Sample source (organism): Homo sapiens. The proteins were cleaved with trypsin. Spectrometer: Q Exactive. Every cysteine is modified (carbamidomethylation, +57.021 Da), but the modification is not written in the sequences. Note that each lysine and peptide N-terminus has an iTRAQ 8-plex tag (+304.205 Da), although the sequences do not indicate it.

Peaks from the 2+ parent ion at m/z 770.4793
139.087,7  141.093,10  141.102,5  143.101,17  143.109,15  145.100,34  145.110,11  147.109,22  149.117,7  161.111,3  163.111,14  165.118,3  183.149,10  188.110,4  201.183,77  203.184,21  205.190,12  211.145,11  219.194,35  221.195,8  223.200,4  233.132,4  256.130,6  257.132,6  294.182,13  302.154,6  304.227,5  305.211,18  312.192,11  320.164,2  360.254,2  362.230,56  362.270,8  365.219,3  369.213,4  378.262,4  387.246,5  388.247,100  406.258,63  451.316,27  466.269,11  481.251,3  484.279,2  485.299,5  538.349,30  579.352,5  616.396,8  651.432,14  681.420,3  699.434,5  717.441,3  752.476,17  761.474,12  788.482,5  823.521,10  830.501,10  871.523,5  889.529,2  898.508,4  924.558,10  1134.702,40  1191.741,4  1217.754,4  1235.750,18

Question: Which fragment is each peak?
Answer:
- 294.182: int. PLT-H2O
- 305.211: whole tag
- 312.192: int. PLT
- 378.262: a(1)
- 406.258: b(1)
- 451.316: y(1)
- 485.299: b(2)-H2O
- 538.349: y(2)
- 616.396: b(3)
- 651.432: y(3)
- 699.434: b(4)-H2O
- 717.441: b(4)
- 752.476: y(4)
- 761.474: parent-H2O²⁺
- 788.482: b(5)
- 823.521: y(5)
- 871.523: b(6)-H2O
- 889.529: b(6)
- 924.558: y(6)
- 1134.702: y(8)

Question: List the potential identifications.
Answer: TPLTATLSK
Certainty: firm